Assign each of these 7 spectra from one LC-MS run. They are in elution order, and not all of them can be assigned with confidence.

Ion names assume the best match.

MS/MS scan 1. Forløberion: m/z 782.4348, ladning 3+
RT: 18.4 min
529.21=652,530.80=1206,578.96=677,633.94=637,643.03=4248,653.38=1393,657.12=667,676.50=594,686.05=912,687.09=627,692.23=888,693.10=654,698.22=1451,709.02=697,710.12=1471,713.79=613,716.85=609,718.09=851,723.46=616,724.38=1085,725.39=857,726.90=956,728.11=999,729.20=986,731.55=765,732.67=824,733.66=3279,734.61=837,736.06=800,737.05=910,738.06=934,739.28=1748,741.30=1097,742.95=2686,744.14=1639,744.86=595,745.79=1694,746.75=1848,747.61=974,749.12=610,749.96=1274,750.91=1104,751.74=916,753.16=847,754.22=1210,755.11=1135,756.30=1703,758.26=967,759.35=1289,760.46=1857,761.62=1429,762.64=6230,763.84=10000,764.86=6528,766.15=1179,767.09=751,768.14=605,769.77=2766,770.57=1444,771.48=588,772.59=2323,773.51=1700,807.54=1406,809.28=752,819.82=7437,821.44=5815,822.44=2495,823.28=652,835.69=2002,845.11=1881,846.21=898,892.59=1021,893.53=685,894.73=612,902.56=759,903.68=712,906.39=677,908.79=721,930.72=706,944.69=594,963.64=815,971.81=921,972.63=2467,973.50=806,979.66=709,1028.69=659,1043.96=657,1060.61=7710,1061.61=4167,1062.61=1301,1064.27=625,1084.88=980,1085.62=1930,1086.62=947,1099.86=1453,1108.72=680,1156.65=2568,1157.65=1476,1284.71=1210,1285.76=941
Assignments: y7 (653.38), y8 +A (724.38), y9 +P (821.44), y10 +A (892.59), y11 +A (963.64), y12 +P (1060.61), y12 2+ (530.80), y19 2+ (908.79), y23 2+ (1108.72), b5 (529.21), b10 (1085.62), b11 +A (1156.65), b11 2+ (578.96), b12 +K (1284.71), b12 2+ (643.03), b14 2+ +PA (726.90), b15 2+ +A (762.64), b19 2+ (930.72), b21 2+ +PV (1028.69), b22 2+ +A (1064.27), b23 3+ +A (733.66), b23 2+ or y23-H2O 2+ (1099.86), y9 iso1 (822.44), y10 iso1 (893.53), y12 iso1 (1061.61), b10 iso1 (1086.62), b11 iso1 (1157.65), b12 iso1 (1285.76)
Assignment: KEEAAKAEEVAKPAAPAPAPVAAK as its M+1 isotope [0.99]
PTMs: none | Cleavages seen: 14 of 23 | Organism: Chlamydomonas reinhardtii | Measured neutral mass: 2344.283 Da (M+1 peak)

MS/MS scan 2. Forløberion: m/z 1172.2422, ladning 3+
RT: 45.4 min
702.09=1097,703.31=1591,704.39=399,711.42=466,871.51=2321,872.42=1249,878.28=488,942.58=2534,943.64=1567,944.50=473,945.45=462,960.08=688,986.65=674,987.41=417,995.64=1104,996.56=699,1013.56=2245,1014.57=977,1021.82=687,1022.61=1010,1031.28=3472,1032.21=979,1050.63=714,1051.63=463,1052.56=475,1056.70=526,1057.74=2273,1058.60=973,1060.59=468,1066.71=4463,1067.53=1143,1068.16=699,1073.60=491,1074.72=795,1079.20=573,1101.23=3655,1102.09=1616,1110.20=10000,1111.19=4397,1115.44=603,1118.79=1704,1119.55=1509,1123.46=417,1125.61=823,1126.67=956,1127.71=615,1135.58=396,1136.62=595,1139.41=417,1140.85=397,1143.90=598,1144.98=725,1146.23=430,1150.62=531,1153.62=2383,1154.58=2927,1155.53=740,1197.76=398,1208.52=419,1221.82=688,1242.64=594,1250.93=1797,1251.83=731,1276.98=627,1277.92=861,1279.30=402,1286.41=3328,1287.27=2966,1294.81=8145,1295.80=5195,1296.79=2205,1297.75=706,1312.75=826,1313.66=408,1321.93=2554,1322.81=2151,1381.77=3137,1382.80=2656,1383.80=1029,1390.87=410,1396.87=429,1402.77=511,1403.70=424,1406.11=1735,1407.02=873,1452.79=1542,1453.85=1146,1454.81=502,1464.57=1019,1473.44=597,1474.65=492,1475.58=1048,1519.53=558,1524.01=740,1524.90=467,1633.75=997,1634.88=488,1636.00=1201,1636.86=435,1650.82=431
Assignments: y7 (703.31), y9 +PA (871.51), y10 +A (942.58), y11 +A (1013.56), y12 +I (1126.67), y13 +A (1197.76), y14 +P (1294.81), y15 +S (1381.77), y16 +A (1452.79), b11 (1060.59), b19 2+ (960.08), b21 2+ +AA (1031.28), b22 2+ +A (1066.71), b23 2+ +S (1110.20), b26 2+ +PAI (1250.93), b27 2+ +A (1286.41), b28 2+ +A (1321.93), b30 2+ +PA (1406.11), y25-H2O 2+ (1153.62), b23-H2O 2+ (1101.23), b28-H2O 2+ (1312.75), b20 2+ or y11-H2O (995.64), y7 iso1 (704.39), y9 iso1 (872.42), y10 iso1 (943.64), y11 iso1 (1014.57), y12 iso1 (1127.71), y14 iso1 (1295.80), y15 iso1 (1382.80), y16 iso1 (1453.85)
Assignment: AMHAASPPPAEEAEEEEAAAAASPAIAAPAPPPPAPK as its M+2 isotope [0.90]
PTMs: none | Cleavages seen: 11 of 36 | Organism: Chlamydomonas reinhardtii | Measured neutral mass: 3513.705 Da (M+2 peak)

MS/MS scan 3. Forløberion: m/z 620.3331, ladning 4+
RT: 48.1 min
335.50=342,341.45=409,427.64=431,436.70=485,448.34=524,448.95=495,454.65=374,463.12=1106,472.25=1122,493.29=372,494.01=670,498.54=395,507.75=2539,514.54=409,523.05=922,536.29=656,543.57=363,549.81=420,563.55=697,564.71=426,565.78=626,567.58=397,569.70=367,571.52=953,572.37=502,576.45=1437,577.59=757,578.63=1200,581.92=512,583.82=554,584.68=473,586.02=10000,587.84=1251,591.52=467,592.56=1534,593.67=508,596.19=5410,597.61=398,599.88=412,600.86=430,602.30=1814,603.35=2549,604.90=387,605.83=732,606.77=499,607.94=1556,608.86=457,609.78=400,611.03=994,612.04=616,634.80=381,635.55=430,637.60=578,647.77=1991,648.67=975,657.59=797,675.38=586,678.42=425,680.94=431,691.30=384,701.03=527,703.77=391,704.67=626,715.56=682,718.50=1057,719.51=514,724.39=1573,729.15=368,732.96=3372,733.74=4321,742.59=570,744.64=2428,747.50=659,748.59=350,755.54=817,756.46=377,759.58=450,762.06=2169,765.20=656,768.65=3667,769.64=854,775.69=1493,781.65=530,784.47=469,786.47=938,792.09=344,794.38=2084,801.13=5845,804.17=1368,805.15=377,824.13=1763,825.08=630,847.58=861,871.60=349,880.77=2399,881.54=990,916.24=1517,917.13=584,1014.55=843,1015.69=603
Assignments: y3 +IC(+57.02)R (448.34), y4 +Q (576.45), y6 +AA (718.50), y11 2+ (647.77), y13 2+ +GL (732.96), y15 2+ +AA (804.17), y16 2+ +S (847.58), b7 (784.47), b12 2+ (592.56), b16 2+ (824.13), b17 2+ +I (880.77), b18 2+ +A (916.24), y14 2+ or b22 3+ (768.65), y6 iso1 (719.51)
Assignment: GQKIPLFSAAGLPHNDIAAQIC(+57.02)R as its M+1 isotope [0.98]
PTMs: carbamidomethylation on C22 | Cleavages seen: 9 of 22 | Organism: Chlamydomonas reinhardtii | Measured neutral mass: 2477.303 Da (M+1 peak)

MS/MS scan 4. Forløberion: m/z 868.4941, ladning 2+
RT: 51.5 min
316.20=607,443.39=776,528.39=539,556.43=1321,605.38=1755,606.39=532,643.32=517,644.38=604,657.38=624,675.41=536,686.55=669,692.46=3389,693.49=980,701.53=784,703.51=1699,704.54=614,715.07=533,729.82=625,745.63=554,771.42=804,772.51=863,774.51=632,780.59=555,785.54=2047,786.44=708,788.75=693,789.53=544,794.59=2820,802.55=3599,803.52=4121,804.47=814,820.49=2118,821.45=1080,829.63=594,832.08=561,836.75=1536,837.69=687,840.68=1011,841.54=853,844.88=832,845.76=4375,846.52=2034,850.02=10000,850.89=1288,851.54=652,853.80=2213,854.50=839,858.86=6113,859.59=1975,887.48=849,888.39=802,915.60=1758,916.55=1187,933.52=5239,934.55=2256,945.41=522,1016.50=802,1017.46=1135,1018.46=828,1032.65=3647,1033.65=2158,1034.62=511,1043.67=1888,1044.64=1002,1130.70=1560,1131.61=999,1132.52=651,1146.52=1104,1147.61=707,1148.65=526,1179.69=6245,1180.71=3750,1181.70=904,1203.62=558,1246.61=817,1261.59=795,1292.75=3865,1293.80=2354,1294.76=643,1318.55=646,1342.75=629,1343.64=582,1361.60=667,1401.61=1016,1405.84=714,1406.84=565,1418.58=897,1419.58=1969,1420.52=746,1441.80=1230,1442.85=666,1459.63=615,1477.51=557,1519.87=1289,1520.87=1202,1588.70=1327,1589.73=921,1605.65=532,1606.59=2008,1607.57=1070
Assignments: y5 (605.38), y6 +S (692.46), y7 +Q (820.49), y8 +I (933.52), y9 +V (1032.65), y10 +F (1179.69), y11 +L (1292.75), y12 +I (1405.84), y13 +N (1519.87), b4 (443.39), b5 +L (556.43), b6 +F (703.51), b7 +V (802.55), b8 +I (915.60), b9 +Q (1043.67), b10 +S (1130.70), b12 +PD (1342.75), b13 +V (1441.80), b6-NH3 (686.55), b7-NH3 (785.54), a5 (528.39), a7 (774.51), parent-H2O 2+ (858.86), y5 iso1 (606.39), y6 iso1 (693.49), b6 iso1 (704.54), b7-NH3 iso1 (786.44), y7 iso1 (821.45), y8 iso1 (934.55), y9 iso1 (1033.65), b9 iso1 (1044.64), b10 iso1 (1131.61), y10 iso1 (1180.71), y11 iso1 (1293.80), b12 iso1 (1343.64), y12 iso1 (1406.84), b13 iso1 (1442.85), y13 iso1 (1520.87)
Assignment: SKNILFVIQSPDVFK as its M+1 isotope [0.99]
PTMs: none | Cleavages seen: 11 of 14 | Organism: Chlamydomonas reinhardtii | Measured neutral mass: 1734.974 Da (M+1 peak)

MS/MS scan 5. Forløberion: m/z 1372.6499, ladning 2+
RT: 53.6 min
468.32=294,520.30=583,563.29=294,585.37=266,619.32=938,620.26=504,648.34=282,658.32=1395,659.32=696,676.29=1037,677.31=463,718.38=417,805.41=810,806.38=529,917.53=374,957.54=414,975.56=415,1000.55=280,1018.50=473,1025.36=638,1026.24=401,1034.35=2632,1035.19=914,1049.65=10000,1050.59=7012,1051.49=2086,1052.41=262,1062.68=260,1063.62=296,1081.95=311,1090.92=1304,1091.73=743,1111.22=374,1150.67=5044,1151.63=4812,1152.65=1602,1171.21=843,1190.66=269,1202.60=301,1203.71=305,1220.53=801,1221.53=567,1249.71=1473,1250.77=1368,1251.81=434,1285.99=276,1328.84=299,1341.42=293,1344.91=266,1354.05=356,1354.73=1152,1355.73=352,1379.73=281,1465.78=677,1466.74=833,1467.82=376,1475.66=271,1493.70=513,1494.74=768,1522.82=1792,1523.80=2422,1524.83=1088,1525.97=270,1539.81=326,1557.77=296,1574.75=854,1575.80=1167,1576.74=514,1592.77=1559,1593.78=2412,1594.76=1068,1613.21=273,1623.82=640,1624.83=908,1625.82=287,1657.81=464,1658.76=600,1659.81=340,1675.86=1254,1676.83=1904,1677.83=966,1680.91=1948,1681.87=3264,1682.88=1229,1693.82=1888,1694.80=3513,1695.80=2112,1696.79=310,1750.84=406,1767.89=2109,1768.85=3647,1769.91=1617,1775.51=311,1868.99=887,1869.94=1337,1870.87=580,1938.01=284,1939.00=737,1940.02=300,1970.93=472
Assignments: y4 (520.30), y5 +V (619.32), y6 +V (718.38), y7 +S (805.41), y9 +PF (1049.65), y10 +T (1150.67), y11 +V (1249.71), y13 +SE (1465.78), y14 +G (1522.82), y15 +T (1623.82), y16 +G (1680.91), y17 +S (1767.89), y18 +T (1868.99), y20 2+ +PT (1034.35), y21 2+ +I (1090.92), b5 (563.29), b6 +I (676.29), b9 +PTT (975.56), b10 +S (1062.68), b12 +GT (1220.53), b15 +GSE (1493.70), b16 +V (1592.77), b17 +T (1693.82), b19 +PF (1938.01), y17-NH3 (1750.84), b6-H2O (658.32), b9-H2O (957.54), b12-H2O (1202.60), b15-H2O (1475.66), b16-H2O (1574.75), b17-H2O (1675.86), a6 (648.34), y5 iso1 (620.26), b6 iso1 (677.31), y7 iso1 (806.38), y9 iso1 (1050.59), b12 iso1 (1221.53), y11 iso1 (1250.77)
Assignment: ATMVC(+57.02)IPTTSGTGSEVTPFSVVTDER as its M+2 isotope [0.99]
PTMs: carbamidomethylation on C5 | Cleavages seen: 15 of 25 | Measured neutral mass: 2743.285 Da (M+2 peak)

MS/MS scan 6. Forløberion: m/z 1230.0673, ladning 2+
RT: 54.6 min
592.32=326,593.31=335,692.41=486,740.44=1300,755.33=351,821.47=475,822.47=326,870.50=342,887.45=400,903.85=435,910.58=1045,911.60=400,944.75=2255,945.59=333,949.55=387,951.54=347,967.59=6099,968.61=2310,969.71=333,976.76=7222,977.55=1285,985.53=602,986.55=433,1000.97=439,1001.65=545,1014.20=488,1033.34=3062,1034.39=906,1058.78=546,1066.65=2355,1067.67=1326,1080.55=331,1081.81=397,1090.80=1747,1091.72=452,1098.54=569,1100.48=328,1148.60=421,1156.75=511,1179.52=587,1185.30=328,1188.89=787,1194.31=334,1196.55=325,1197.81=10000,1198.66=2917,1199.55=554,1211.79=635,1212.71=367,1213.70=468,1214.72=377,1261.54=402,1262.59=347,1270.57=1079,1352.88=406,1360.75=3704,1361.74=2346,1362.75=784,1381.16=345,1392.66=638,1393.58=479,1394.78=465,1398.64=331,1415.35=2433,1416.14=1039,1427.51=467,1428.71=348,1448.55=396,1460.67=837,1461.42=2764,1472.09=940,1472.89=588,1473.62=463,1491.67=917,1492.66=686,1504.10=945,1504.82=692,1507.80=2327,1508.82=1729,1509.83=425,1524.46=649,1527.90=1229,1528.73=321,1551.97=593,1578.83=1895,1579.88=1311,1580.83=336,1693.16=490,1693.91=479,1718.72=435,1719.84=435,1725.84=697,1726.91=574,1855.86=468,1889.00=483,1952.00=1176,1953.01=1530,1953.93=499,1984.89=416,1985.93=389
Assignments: y6 (740.44), y8 +GI (910.58), y9 +G (967.59), y10 +V (1066.65), y11 +M (1197.81), y12 +Y (1360.75), y13 +F (1507.80), y14 +A (1578.83), y15 +M(+15.99) (1725.84), y17 +PE (1952.00), y17 2+ (976.76), y18 2+ +L (1033.34), y19 2+ +D (1090.80), b8 (951.54), b9 +F (1098.54), b10 +Y (1261.54), b11 +M (1392.66), b12 +V (1491.67), b15 +GGI (1718.72), b16 +H (1855.86), b17 +E (1984.89), y9-H2O (949.55), b9-H2O (1080.55), b12-H2O (1473.62), y8 iso1 (911.60), y9 iso1 (968.61), y10 iso1 (1067.67), y11 iso1 (1198.66), b10 iso1 (1262.59), y12 iso1 (1361.74), b11 iso1 (1393.58), b12 iso1 (1492.66), y13 iso1 (1508.82), y14 iso1 (1579.88), b15 iso1 (1719.84), y15 iso1 (1726.91), y17 iso1 (1953.01), b17 iso1 (1985.93)
Assignment: YDDLPEM(+15.99)AFYMVGGIHEVVEK as its M+1 isotope [0.99]
PTMs: oxidation on M7 | Cleavages seen: 14 of 20 | Organism: Chlamydomonas reinhardtii | Measured neutral mass: 2458.120 Da (M+1 peak)

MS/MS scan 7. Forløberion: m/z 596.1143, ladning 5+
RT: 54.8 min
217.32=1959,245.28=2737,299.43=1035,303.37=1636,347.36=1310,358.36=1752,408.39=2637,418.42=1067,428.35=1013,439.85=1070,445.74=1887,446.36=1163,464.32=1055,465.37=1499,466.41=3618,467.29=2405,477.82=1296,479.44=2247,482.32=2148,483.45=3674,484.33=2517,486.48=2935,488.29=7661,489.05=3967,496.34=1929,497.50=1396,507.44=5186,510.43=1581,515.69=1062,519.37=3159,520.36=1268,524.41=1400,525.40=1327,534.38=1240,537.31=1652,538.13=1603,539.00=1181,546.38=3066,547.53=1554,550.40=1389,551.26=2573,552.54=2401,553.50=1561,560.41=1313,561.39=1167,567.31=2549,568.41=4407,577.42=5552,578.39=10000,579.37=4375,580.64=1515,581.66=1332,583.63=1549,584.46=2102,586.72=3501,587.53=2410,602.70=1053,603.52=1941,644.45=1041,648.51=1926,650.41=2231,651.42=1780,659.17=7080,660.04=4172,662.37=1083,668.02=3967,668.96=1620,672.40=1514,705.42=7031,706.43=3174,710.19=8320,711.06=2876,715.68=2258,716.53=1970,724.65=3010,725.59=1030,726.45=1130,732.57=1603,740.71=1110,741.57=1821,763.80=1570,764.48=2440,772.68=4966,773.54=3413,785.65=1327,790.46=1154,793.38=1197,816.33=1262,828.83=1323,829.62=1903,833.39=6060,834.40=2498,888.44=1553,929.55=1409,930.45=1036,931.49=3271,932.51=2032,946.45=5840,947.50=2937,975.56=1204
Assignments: y3 +GDR (347.36), y6 +ELH (726.45), y13 2+ (772.68), y24 3+ (946.45), b9 2+ (546.38)
Assignment: HPNRPTC(+57.02)LDIILNITDKFVELHGDR as its M+3 isotope [0.50] / HPN(+0.98)RPTC(+57.02)LDIILNITDKFVELHGDR as its M+2 isotope [0.45]
Deamidation and a 13C precursor both add about 1 Da.
Organism: Chlamydomonas reinhardtii | Measured neutral mass: 2975.535 Da (M+3 peak)

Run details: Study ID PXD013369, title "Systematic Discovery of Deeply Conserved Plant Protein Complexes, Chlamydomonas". The sample originates from Chlamydomonas reinhardtii. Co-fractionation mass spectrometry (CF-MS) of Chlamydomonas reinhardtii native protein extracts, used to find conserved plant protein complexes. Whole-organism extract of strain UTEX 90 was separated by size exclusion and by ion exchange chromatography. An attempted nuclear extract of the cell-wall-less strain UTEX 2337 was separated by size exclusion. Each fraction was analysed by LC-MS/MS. Experimental condition: run type: fraction series; material: whole cells; fraction: 50. Protein cleavage by trypsin. Fragment ions were generated by CID. Expect fragment mass errors of up to 0.5 m/z.